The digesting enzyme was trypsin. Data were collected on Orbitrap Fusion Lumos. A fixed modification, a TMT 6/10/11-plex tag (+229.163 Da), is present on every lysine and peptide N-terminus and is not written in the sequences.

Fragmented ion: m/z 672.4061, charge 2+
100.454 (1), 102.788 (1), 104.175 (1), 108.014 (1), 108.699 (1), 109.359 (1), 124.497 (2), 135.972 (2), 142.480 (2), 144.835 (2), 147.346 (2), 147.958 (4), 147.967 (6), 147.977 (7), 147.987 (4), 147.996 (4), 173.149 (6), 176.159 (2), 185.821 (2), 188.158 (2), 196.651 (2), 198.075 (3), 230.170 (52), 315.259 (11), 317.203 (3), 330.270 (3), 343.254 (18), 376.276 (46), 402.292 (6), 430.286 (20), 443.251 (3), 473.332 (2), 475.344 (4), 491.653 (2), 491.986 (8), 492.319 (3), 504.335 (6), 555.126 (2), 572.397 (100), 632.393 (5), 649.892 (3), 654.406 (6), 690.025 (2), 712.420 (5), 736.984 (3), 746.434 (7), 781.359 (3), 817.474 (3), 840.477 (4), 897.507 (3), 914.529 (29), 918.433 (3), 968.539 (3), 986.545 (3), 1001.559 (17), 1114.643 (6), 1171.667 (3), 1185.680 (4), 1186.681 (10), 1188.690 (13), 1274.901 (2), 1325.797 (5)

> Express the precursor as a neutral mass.
In daltons, 1342.798, from (m/z − 1.00728) × 2.

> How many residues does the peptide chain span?
8 residues in total.

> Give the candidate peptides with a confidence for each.
LSPANQQK (confidence 0.99)

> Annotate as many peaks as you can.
[(230.170, "cleaved tag"), (315.259, "a1"), (343.254, "b1"), (376.276, "y1"), (402.292, "a2"), (430.286, "b2"), (504.335, "y2"), (632.393, "y3"), (712.420, "b5"), (746.434, "y4"), (817.474, "y5"), (840.477, "b6"), (897.507, "y6-NH3"), (914.529, "y6"), (968.539, "b7"), (1001.559, "y7")]

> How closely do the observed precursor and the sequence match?
Since the calculated m/z is 672.4060, the error works out to +0.2 ppm.

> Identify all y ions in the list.
y1, y2, y3, y4, y5, y6 and y7.

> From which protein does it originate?
Transcription intermediary factor 1-beta (TRIM28, A0A8C0LTK2), residues 696 to 703.

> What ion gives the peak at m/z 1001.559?
m/z 1001.559, ion y7, the last 7 residues (SPANQQK), charge 1+.